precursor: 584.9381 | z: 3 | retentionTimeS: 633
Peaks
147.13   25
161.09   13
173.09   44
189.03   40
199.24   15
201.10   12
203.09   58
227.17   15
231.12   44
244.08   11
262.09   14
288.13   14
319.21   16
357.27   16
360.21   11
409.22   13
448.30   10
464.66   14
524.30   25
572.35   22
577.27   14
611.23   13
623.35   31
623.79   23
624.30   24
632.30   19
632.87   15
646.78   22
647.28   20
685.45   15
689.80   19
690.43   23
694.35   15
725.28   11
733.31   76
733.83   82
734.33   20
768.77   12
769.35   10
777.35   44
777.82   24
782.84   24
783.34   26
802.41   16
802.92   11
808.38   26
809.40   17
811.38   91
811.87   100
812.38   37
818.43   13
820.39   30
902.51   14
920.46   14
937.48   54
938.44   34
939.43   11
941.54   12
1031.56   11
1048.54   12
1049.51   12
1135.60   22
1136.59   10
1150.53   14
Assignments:
y1	147.13
y3	319.21
y4	448.30
y5	577.27
y6	690.43
y7	818.43
y9	1048.54
y10	1135.60
y11 2+	632.30
y12 2+	689.80
y13 2+	733.83
y14 2+	782.84
y15 2+	811.87
b2	189.03
b3	288.13
b8	820.39
y9-NH3	1031.56
y11-H2O 2+	623.35
b4-H2O	357.27
a2	161.09
y10 M+1	1136.59
Shortlist:
1. MGVSDQSDDKLEEATK: confident
Modified residues: none
Monoisotopic mass: 1751.7884 Da
Share of listed intensity explained: 35%
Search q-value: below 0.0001
Taxon: Nitrosopumilus maritimus
Order not fixed by the main ion series: A14-T15

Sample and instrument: Sample source (organism): Nitrosopumilus maritimus SCM1. Experimental condition: strain: SCM1; material: whole cells; medium: trace metal clean medium with 1 mM ammonia. The peptides result from digestion with trypsin. Mass spectrometer: Orbitrap Fusion. Fragment m/z values are accurate only to about 0.5.